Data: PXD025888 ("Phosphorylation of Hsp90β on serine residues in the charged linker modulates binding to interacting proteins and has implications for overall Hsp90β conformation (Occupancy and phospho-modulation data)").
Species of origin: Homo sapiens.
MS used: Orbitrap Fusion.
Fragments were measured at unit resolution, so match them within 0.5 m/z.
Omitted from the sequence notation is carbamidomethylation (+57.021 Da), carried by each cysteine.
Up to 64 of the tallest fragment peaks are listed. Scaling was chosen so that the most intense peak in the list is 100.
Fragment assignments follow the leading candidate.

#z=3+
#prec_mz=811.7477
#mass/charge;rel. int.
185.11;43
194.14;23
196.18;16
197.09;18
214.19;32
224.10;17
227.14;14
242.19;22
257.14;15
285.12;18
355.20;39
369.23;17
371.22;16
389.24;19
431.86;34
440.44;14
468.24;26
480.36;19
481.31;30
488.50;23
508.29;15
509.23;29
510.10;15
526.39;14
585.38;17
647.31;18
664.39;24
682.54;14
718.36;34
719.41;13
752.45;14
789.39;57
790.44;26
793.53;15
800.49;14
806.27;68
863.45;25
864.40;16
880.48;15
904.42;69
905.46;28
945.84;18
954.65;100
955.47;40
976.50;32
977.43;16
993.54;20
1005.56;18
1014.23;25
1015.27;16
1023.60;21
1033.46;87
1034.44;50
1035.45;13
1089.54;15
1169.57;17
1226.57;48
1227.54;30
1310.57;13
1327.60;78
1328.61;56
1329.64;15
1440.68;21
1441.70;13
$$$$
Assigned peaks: y1 +R(+10) (185.11); y5 (647.31); y6 +A (718.36); y7 +A (789.39); y8 +D (904.42); y9 +E (1033.46); y10 +K(+8) (1169.57); y10²⁺ (585.38); y11 +G (1226.57); y12 +T (1327.60); y12²⁺ (664.39); y13 +I (1440.68); y13³⁺ (481.31); y17²⁺ (954.65); y18³⁺ +H (682.54); b2 +QL (242.19); b3 +F (389.24); b4 +H (526.39); b6 +PE (752.45); b7 +Q (880.48); b8 +L (993.54); y12-NH3 (1310.57); y18-H2O²⁺ (1014.23); b2-H2O (224.10); b3-H2O (371.22); b4-H2O (508.29); b4-NH3 (509.23); b7-NH3 (863.45); b8-NH3 (976.50); a2 (214.19); b19²⁺ or b9-NH3 (1089.54); y6 M+1 (719.41); y7 M+1 (790.44); b7-NH3 M+1 (864.40); y8 M+1 (905.46); b8-NH3 M+1 (977.43); y9 M+1 (1034.44); y11 M+1 (1227.54); y12 M+1 (1328.61); y13 M+1 (1441.70)
Potential peptides:
#1 QLFHPEQLITGK(+8)EDAANNYAR(+10) | 99%
Chemical formula: C94[13C]12H163N25[15N]6O34 | Theoretical neutral mass: 2432.2203 Da | Error: +0.4 ppm | Matched intensity: 70% | Cleavages seen: 15 of 20 | Observed mass: 2432.221 Da